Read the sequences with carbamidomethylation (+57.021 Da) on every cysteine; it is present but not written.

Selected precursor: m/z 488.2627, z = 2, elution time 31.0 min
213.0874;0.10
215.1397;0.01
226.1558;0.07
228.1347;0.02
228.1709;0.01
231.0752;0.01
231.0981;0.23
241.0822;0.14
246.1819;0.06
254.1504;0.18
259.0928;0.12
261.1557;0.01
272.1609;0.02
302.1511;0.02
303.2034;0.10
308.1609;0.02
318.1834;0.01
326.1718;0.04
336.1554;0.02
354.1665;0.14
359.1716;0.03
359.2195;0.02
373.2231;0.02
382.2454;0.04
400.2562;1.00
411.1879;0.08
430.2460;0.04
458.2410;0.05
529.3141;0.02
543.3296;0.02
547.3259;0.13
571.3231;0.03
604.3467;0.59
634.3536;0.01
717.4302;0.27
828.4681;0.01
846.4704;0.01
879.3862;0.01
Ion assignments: y2-H2O 228.1709 | a2 231.0981 | b2-H2O 241.0822 | y2 246.1819 | int. PGV 254.1504 | b2 259.0928 | int. GFP 302.1511 | y3 303.2034 | int. LGF 318.1834 | b3-H2O 354.1665 | int. GFPG 359.1716 | y7 2+ 359.2195 | y4-H2O 382.2454 | y4 400.2562 | b4-H2O 411.1879 | y5 547.3259 | y6 604.3467 | y7 717.4302 | y8-H2O 828.4681 | y8 846.4704
Top candidate: EELGFPGVK
ID confidence: 99%
PTMs: none
Chemical formula: C45H70N10O14
Calculated mass: 974.5073 Da
Mass error: +3.6 ppm
Explained intensity: 86%
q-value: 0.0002
Protein match: Basic juvenile hormone-suppressible protein 2-like (LOC113516016, A0A6J1WMG8)
Position in protein: 455-463
Protein's organism: Galleria mellonella
Neutral mass: 974.511 Da

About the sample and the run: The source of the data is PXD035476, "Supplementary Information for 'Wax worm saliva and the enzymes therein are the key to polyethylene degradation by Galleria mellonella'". Sample source (organism): Galleria mellonella. Conditions of this sample: material: saliva; time: larva; medium: beeswax. Peptides were produced with trypsin as the protease. Acquired on Q Exactive HF.